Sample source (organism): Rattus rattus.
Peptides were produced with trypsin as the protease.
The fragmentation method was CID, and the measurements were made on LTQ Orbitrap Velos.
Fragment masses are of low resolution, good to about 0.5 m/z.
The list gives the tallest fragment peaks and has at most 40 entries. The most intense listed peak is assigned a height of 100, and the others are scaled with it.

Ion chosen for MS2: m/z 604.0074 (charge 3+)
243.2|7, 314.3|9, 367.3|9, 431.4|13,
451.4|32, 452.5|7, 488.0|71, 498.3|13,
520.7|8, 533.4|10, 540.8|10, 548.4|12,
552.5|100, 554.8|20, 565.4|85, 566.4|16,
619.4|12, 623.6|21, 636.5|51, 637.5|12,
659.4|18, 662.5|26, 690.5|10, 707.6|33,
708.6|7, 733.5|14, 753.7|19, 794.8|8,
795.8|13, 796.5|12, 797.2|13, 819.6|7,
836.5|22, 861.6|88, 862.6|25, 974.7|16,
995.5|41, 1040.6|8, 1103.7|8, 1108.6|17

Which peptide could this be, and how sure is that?
(itraq8)-DLEAQIEAANK(itraq8)
Confidence: almost certain
Alternative assignments: none close

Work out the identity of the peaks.
b4++	367.3
b5++	431.4
y1	451.4
y1 isotope	452.5
b6++	488.0
b2	533.4
y2-NH3	548.4
b7++	552.5
y2	565.4
y2 isotope	566.4
y3-NH3	619.4
b9++	623.6
y3	636.5
y3 isotope	637.5
b3	662.5
y4-NH3	690.5
y4	707.6
y4 isotope	708.6
b4	733.5
y5-NH3	819.6
y5	836.5
b5	861.6
b5 isotope	862.6
b6	974.7
b7	1103.7

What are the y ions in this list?
y1, y2, y3, y4 and y5.

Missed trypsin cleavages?
No missed sites.